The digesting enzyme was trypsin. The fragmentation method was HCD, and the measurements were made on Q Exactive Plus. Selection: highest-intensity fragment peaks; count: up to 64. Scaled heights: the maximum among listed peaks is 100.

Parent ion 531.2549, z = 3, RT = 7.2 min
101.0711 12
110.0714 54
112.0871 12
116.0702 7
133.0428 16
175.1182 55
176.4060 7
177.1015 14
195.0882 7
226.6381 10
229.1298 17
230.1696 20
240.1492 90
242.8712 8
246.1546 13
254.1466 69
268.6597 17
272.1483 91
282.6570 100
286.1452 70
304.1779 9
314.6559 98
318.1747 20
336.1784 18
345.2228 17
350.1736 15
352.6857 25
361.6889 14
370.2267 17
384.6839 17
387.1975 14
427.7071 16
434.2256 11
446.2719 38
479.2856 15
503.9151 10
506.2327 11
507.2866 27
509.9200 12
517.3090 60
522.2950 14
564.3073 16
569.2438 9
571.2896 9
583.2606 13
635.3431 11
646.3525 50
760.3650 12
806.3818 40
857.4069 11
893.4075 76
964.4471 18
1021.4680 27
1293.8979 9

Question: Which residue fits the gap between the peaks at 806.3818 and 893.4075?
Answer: The gap comes to 87.0257. The residue that fits is serine (S), residue mass 87.0320.

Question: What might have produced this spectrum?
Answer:
1. (tmt)-M(ox)GHGASC(cam)EATVAR	near certain

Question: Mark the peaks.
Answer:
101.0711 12 unknown
110.0714 54 immonium H
112.0871 12 immonium R-17
116.0702 7 unknown
133.0428 16 immonium C(cam)
175.1182 55 y1
176.4060 7 unknown
177.1015 14 unknown
195.0882 7 int. GH
226.6381 10 unknown
229.1298 17 y2-17
230.1696 20 whole tag
240.1492 90 unknown
242.8712 8 unknown
246.1546 13 y2
254.1466 69 unknown
268.6597 17 unknown
272.1483 91 unknown
282.6570 100 unknown
286.1452 70 b3(2+)
304.1779 9 unknown
314.6559 98 b4(2+)
318.1747 20 unknown
336.1784 18 unknown
345.2228 17 y3
350.1736 15 b5(2+)
352.6857 25 unknown
361.6889 14 unknown
370.2267 17 b2-64
384.6839 17 b6-18(2+)
387.1975 14 unknown
427.7071 16 unknown
434.2256 11 b2
446.2719 38 y4
479.2856 15 unknown
503.9151 10 unknown
506.2327 11 unknown
507.2866 27 b3-64
509.9200 12 precursor-64(3+)
517.3090 60 y5
522.2950 14 unknown
564.3073 16 b4-64
569.2438 9 unknown
571.2896 9 unknown
583.2606 13 unknown
635.3431 11 b5-64
646.3525 50 y6
760.3650 12 unknown
806.3818 40 y7
857.4069 11 unknown
893.4075 76 y8
964.4471 18 y9
1021.4680 27 y10
1293.8979 9 unknown

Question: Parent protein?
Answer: Ankyrin repeat and sterile alpha motif domain containing 1A (ANKS1A, A0A8V1A543), residues 431 to 443.